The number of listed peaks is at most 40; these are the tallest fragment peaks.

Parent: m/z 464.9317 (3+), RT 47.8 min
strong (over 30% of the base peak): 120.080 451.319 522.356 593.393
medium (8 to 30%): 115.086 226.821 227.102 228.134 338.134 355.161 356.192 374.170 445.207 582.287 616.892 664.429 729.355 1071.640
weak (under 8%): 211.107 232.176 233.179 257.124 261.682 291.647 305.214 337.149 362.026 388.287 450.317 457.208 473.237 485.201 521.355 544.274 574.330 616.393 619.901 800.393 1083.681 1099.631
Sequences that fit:
* VQQPEFAAAK(tmtpro) | 0.99
Mods: a TMTpro tag on K10
Theoretical neutral mass: 1391.7734 Da
Precursor error: -0.1 ppm
Explained intensity: 77%
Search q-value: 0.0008
Residues whose order the peaks leave open: V1-Q2, P4-E5
Fragment matches: imm F = 120.080, b2-NH3 = 211.107, int(PE) = 227.102, b2 = 228.134, int(QQ) = 257.124, y2++ = 261.682, whole tag = 305.214, int(QPE-H2O) = 337.149, int(QPE) = 355.161, b3 = 356.192, int(PEF) = 374.170, int(PEFA) = 445.207, y1 = 451.319, y2 = 522.356, y8-H2O++ = 574.330, b5 = 582.287, y3 = 593.393, y4 = 664.429, b6 = 729.355, b7 = 800.393

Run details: Digestion was done with trypsin. Measured on Orbitrap Fusion Lumos.